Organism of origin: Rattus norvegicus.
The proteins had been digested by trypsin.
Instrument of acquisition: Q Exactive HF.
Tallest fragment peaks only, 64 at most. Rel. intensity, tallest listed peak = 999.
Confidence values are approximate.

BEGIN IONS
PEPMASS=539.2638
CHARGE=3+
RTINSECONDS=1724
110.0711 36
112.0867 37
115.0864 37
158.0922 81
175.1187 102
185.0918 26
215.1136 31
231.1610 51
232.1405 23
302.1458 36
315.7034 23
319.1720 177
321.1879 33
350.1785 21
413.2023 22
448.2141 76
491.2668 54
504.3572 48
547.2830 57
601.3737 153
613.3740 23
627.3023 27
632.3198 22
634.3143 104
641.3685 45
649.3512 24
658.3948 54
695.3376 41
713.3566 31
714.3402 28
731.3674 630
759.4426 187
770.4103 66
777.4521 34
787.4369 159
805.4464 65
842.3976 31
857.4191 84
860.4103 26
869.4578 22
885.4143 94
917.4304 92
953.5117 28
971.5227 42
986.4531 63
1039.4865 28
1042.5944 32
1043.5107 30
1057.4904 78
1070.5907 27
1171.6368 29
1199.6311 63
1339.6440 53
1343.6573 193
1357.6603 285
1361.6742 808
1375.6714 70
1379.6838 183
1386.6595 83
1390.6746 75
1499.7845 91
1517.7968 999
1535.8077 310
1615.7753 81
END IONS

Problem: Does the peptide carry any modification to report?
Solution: Yes. What should be reported: a TMTpro tag on the N-terminus and phosphorylation on S3.

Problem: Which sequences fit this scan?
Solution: [TMTpro]-RAS[Phospho]GEPSVESGR (confidence 0.99)

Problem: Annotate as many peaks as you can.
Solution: R-NH3 immonium 112.0867 | y1-NH3 158.0922 | y1 175.1187 | y2-NH3 215.1136 | b1++ 231.1610 | y2 232.1405 | y3-NH3 302.1458 | y3 319.1720 | b3++ 350.1785 | internal EPSV 413.2023 | y4 448.2141 | a2 504.3572 | y5 547.2830 | b3-H3PO4 601.3737 | y6 634.3143 | b4-H3PO4 658.3948 | y7-H2O 713.3566 | y7-NH3 714.3402 | y7 731.3674 | b5-H3PO4 787.4369 | y8-H2O 842.3976 | a5 857.4191 | y8 860.4103 | b5 885.4143 | y9 917.4304 | b7-H3PO4 971.5227 | y10-H3PO4 986.4531 | y11-H3PO4 1057.4904 | b8-H3PO4 1070.5907 | b9-H3PO4 1199.6311 | prec 1615.7753

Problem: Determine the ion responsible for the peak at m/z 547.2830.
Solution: Identity of m/z 547.2830: y5 - the last 5 residues (VESGR), charge 1+.

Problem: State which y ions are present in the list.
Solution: y1, y2, y3, y4, y5, y6, y7, y8 and y9.

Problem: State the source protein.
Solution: Dihydropyrimidinase-related protein 2 (Dpysl2, A0A8I6ANE0), residues 84 to 95.